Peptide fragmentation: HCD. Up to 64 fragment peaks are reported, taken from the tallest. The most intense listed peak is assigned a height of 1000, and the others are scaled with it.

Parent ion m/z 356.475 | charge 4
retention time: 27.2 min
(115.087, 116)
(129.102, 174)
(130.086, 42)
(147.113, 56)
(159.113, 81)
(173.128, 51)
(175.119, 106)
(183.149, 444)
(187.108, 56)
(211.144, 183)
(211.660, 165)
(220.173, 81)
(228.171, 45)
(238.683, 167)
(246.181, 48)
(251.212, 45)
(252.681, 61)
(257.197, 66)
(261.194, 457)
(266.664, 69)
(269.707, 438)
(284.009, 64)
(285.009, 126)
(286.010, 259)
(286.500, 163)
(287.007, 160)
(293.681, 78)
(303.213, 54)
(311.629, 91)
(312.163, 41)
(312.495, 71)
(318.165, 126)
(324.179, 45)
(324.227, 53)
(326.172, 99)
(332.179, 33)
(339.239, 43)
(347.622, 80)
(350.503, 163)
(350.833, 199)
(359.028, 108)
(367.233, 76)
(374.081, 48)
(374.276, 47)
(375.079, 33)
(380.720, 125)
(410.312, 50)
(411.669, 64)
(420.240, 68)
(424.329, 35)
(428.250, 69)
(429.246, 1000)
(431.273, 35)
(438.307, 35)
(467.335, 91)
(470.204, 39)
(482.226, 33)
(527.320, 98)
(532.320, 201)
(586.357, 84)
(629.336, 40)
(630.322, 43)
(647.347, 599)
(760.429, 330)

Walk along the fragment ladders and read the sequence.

The precursor sits at m/z 356.475 with charge 4+, so the neutral mass is 1421.871 Da.

y fragments, read from the C-terminus, starting with one water and one proton (19.018):
y1 175.119: +156.101 = R
y2 303.213: +128.094 = K
y3 431.273: +128.060 = Q
y4 532.320: +101.047 = T
y5 647.347: +115.027 = D
y6 760.429: +113.082 = L/I
Delta mass, final y ion to intact peptide (MH+): 662.45 = residues left unassigned

The b ladder begins at 1.007 (a proton) and is read from the N-terminus:
b2 257.197: +256.190 = tentatively K + K
b4 467.335: +210.138 = maybe L/I + P; order not shown

The complement of y 760.429 lies 196.12 from b 467.335: maybe P + V; order not shown

That gives [256.190 Da][210.138 Da][196.12 Da]LDTQKR; these steps do not settle the rest. I and L are not distinguished.

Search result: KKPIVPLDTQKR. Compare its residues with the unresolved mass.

The gap of 256.190 is KK, calculated 256.190.
The gap of 210.138 is PI, calculated 210.137.
The gap of 196.12 is VP, calculated 196.121.
Peptide mass: 1421.872 Da (calculated).

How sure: 99%
Peaks accounted for: [(129.102, "b2^2"), (175.119, "y1"), (257.197, "b2"), (266.664, "y4^2"), (286.500, "y7^3"), (303.213, "y2"), (324.179, "y5^2"), (326.172, "internal PLD"), (339.239, "internal KPI"), (380.720, "y6^2"), (420.240, "y7-18^2"), (429.246, "y7^2"), (431.273, "y3"), (438.307, "internal KPIV"), (467.335, "b4"), (532.320, "y4"), (629.336, "y5-18"), (630.322, "y5-17"), (647.347, "y5"), (760.429, "y6")]